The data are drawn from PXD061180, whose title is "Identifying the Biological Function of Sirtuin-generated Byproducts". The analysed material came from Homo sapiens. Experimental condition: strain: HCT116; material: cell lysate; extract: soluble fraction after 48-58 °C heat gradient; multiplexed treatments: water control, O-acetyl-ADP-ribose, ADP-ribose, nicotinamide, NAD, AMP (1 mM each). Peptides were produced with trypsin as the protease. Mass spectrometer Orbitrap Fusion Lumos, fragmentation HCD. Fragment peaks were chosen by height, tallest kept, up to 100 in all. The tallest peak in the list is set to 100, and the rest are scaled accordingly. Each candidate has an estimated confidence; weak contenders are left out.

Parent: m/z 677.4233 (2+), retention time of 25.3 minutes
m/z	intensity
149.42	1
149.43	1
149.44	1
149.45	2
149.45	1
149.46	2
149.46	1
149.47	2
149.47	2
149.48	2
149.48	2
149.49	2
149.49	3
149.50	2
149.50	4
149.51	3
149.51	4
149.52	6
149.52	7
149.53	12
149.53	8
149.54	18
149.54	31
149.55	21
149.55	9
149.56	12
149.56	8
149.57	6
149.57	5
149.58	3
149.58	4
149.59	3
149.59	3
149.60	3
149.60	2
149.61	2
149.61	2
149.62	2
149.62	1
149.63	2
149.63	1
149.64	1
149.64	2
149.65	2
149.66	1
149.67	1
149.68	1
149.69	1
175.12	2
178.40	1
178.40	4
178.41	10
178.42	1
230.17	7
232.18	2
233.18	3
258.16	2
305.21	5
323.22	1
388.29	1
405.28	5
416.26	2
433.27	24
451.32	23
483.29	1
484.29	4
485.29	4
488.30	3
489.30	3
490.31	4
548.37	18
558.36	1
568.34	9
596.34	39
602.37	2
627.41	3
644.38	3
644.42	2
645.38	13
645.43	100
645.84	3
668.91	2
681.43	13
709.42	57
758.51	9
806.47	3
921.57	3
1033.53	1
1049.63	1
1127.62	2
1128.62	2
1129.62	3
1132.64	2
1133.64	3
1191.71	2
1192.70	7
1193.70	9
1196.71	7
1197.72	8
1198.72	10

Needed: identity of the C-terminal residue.
It is lysine (K).

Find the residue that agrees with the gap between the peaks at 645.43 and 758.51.
The spacing comes out at 113.08. That corresponds to leucine or isoleucine (L/I), residue mass 113.08.

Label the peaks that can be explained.
451.32 = y1 +K(+304.21), 548.37 = y2 +P, 645.43 = y3 +P, 758.51 = y4 +L, 921.57 = y5 +Y, 433.27 = b2 +(+304.21)-AG, 596.34 = b3 +Y, 709.42 = b4 +L, 806.47 = b5 +P, 627.41 = y3-H2O, 405.28 = a2, 568.34 = a3, 681.43 = a4, 668.91 = precursor-NH3^2, 305.21 = tag ion

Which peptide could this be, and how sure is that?
(+304.21)-AGYLPPK(+304.21)
ID confidence: probable
Close rivals: none close